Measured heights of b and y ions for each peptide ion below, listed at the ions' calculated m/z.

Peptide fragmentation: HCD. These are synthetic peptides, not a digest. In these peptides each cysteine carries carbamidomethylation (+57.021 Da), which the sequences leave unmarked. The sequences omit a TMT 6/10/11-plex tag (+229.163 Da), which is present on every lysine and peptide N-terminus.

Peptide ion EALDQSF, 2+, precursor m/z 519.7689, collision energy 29
166.086 549 y1
253.118 490 y2
359.213 50 b1
430.250 290 b2
543.334 689 b3
658.361 999 b4
786.419 739 b5
873.452 300 b6

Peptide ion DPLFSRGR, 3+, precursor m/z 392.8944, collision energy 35
175.119 40 y1
232.140 40 y2
238.140 20 y4++
311.675 30 y5++
345.197 539 b1
368.217 30 y6++
416.743 999 y7++
442.250 170 b2
475.274 20 y4
501.782 10 b7++
555.334 110 b3
622.342 40 y5
702.402 10 b4
735.426 10 y6

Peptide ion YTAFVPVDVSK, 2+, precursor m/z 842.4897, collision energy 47
376.276 320 y1
393.234 899 b1
463.308 330 y2
494.281 999 b2
562.376 220 y3
565.318 999 b3
677.403 80 y4
712.387 380 b4
776.472 20 y5
811.455 60 b5
873.524 90 y6

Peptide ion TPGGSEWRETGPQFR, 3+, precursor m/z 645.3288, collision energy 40
175.119 999 y1
274.153 40 y4++
322.187 130 y2
331.218 839 b1
450.246 40 y3
485.292 120 b3
495.759 60 y8++
542.314 210 b4
547.299 200 y4
550.788 80 b8++
588.799 579 y9++
604.320 430 y5
615.309 50 b9++
629.346 270 b5
665.833 50 b10++
694.344 500 b11++
705.368 500 y6
753.858 140 y13++
758.388 529 b6
802.384 699 y14++
806.899 140 b13++
834.410 470 y7
880.434 100 b14++
944.468 80 b7

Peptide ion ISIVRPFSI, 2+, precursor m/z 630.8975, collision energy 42
132.102 90 y1
219.134 190 y2
343.254 440 b1
366.202 50 y3
399.774 310 b5++
430.286 559 b2
448.300 30 b6++
463.255 230 y4
521.834 60 b7++
543.370 999 b3
565.350 90 b8++
619.356 70 y5
642.439 410 b4
718.425 110 y6
798.540 20 b5
831.509 50 y7
918.541 380 y8

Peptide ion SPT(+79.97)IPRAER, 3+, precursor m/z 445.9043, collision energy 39
175.119 789 y1
304.162 50 y2
314.680 300 y5++
317.202 999 b1
371.222 190 y6++
375.199 320 y3
414.255 60 b2
516.776 50 b7++
531.300 30 y4
628.353 120 y5
741.437 20 y6

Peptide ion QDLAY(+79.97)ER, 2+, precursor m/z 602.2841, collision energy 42
175.119 999 y1
304.162 90 y2
358.229 290 b1
473.256 979 b2
547.191 80 y3
586.340 490 b3
618.228 150 y4
657.377 629 b4
731.312 609 y5
846.339 160 y6
900.407 110 b5

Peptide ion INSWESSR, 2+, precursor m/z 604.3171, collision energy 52
175.119 999 y1
262.151 190 y2
343.254 589 b1
349.183 400 y3
457.297 609 b2
478.226 60 y4
544.329 360 b3
664.305 30 y5
730.409 50 b4
751.337 30 y6
859.451 10 b5
865.380 20 y7

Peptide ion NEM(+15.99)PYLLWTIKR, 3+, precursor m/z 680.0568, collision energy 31
175.119 999 y1
473.256 500 b2
620.291 500 b3
709.940 999 y9++

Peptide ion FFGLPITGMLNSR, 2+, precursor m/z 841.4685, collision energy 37
175.119 200 y1
262.151 50 y2
376.194 40 y3
377.239 529 b1
489.278 60 y4
524.307 250 b2
581.328 699 b3
620.318 20 y5
677.340 110 y6
694.413 779 b4
778.388 130 y7
791.465 50 b5
891.472 40 y8
904.549 120 b6
988.524 999 y9
1005.597 60 b7
1062.619 120 b8
1101.609 110 y10
1158.630 350 y11
1193.659 160 b9
1305.698 460 y12
1420.786 20 b11